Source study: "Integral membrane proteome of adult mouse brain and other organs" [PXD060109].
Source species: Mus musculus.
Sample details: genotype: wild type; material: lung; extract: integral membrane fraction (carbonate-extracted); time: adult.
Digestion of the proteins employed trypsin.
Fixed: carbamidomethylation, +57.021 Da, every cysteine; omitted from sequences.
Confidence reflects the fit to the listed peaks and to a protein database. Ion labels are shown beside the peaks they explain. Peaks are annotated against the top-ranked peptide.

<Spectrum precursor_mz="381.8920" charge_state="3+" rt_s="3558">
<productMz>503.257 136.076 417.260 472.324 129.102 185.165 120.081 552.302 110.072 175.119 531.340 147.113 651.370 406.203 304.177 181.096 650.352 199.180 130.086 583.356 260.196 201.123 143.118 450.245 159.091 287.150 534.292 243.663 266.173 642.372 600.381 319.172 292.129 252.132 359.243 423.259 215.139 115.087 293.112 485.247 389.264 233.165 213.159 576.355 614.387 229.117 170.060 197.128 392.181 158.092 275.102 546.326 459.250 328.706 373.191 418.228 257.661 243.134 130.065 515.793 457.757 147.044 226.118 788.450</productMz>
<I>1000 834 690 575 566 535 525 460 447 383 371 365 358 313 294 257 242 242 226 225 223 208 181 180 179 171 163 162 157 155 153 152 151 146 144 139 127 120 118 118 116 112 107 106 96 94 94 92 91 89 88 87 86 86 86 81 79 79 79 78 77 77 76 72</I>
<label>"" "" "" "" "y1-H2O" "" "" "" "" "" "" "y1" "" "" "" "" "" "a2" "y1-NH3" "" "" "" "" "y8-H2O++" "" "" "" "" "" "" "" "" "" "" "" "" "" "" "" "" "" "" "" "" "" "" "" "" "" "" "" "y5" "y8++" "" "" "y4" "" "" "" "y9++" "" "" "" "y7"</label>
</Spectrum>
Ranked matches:
1. LIEELKAAEK (0.90)
Mods: none
Precursor mass error: -0.5 ppm
Bond coverage: 6 of 9
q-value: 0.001
Protein match: Protein OS-9 (Os9, Q8K2C7)
Position in protein: 367-376
Protein's organism: Mus musculus
Stretches of unproven order: E4-L5, A7-E9